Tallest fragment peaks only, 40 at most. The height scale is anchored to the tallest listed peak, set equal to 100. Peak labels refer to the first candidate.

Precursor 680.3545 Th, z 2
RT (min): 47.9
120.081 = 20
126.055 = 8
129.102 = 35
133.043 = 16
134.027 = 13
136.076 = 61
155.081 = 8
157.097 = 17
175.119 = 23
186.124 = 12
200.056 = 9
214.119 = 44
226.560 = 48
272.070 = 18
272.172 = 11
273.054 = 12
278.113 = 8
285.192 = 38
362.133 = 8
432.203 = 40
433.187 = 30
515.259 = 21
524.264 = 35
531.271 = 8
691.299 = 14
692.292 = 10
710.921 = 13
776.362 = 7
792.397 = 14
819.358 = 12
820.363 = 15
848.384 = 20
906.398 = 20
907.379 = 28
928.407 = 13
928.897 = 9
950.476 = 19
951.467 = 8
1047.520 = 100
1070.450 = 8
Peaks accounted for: 175.119 y1; 272.172 y2; 792.397 y7; 950.476 y9; 1047.520 y10; 524.264 y10++; 157.097 b2; 214.119 b3; 515.259 y10-H2O++; 129.102 a2; 186.124 a3; 155.081 internal PG; 120.081 imm. F
Call: VGGVPGTGTFTNPR
Confidence in the match: 0.99
Mods: none | Chemical formula: C59H94N18O19 | Precursor error: +0.1 ppm | Bonds covered: 7 of 13 | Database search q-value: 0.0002 | Protein match: Uncharacterized protein (Ferpe_1343, H9UD27) | Residues: 450-463 | Precursor neutral mass: 1358.694 Da | Order taken from the database: V1-G2, G6-T7, G8-N12

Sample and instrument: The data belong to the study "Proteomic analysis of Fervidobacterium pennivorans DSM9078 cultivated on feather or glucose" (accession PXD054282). The sample was obtained from Fervidobacterium pennivorans DSM 9078. Recorded for this sample: strain: DSM 9078; genome: CP003260. The peptides result from digestion with trypsin. Run on Orbitrap Exploris 480.